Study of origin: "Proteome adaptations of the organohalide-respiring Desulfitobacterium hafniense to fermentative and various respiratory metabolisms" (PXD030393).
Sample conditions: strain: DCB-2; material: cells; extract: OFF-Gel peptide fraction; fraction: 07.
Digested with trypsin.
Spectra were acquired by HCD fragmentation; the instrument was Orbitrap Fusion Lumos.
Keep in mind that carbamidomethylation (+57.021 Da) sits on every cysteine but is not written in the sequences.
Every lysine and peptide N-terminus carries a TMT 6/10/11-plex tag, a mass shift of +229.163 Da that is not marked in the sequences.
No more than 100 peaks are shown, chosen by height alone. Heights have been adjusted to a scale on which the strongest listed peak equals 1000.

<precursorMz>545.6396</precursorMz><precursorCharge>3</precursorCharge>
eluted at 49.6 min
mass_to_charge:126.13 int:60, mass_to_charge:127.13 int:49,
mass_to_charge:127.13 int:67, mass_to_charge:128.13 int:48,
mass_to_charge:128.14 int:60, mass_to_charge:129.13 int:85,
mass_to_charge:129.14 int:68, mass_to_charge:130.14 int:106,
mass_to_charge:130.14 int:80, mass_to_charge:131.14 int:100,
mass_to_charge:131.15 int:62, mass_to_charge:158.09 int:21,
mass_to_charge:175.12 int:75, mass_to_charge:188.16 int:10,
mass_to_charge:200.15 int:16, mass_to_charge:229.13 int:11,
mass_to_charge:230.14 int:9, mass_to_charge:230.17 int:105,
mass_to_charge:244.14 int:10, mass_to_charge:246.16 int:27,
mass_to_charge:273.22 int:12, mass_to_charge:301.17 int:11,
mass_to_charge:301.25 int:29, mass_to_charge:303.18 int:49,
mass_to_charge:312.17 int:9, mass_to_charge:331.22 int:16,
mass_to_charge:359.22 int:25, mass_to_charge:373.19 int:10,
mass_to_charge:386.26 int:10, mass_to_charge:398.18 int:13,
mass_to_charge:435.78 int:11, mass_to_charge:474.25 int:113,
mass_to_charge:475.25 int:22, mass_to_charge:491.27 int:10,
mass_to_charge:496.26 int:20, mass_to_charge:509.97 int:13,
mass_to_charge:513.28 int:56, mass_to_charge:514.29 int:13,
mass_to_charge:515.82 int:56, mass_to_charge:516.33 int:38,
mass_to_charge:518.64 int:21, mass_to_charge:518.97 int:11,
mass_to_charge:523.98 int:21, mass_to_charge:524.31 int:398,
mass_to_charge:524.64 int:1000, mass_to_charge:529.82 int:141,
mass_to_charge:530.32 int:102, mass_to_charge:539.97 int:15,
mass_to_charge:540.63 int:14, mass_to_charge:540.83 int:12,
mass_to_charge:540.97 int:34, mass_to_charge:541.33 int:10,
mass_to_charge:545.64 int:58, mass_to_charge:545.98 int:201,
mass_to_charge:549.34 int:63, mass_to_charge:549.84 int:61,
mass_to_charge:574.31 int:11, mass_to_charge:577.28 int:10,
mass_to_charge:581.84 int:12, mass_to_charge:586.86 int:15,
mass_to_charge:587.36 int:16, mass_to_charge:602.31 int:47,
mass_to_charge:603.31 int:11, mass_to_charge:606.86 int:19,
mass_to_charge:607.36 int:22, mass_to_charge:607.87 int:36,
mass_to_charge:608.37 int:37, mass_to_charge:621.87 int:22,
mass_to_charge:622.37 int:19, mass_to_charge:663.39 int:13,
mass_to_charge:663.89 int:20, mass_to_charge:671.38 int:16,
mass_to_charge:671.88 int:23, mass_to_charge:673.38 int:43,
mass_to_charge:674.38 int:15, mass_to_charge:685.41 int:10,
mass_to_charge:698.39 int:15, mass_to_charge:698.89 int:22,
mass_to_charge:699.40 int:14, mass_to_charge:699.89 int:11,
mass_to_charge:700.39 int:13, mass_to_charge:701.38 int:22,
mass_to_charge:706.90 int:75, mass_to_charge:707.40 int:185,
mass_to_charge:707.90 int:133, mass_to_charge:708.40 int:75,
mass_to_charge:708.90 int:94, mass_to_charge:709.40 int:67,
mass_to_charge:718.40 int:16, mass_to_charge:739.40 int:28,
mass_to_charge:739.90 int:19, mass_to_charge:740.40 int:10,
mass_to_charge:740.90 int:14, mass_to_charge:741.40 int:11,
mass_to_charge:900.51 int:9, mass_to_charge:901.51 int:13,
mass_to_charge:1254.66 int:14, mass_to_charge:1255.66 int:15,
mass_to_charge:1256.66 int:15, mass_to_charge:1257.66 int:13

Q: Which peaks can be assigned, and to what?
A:
126.13	reporter
127.13	reporter
127.13	reporter
128.13	reporter
128.14	reporter
129.13	reporter
129.14	reporter
130.14	reporter
130.14	reporter
131.14	reporter
131.15	reporter
158.09	y1-NH3
175.12	y1
229.13	y2-NH3
230.17	intact tag
246.16	y2
331.22	a1
359.22	b1
474.25	b2
475.25	b2 13C
513.28	y5-CH4SO
514.29	y5-CH4SO 13C
524.31	p-CH4SO^3+
529.82	b5^2+
530.32	b5^2+ 13C
545.64	p^3+
574.31	a3
577.28	y5
602.31	b3
603.31	b3 13C
621.87	b7^2+
622.37	b7^2+ 13C
673.38	a4
674.38	a4 13C
701.38	b4

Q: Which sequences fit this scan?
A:
#1 EDQVKPSM[Oxidation]AR (high, 99%)

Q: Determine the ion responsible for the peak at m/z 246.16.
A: What appears at m/z 246.16 is y2, namely the last 2 residues (AR), charge 1+.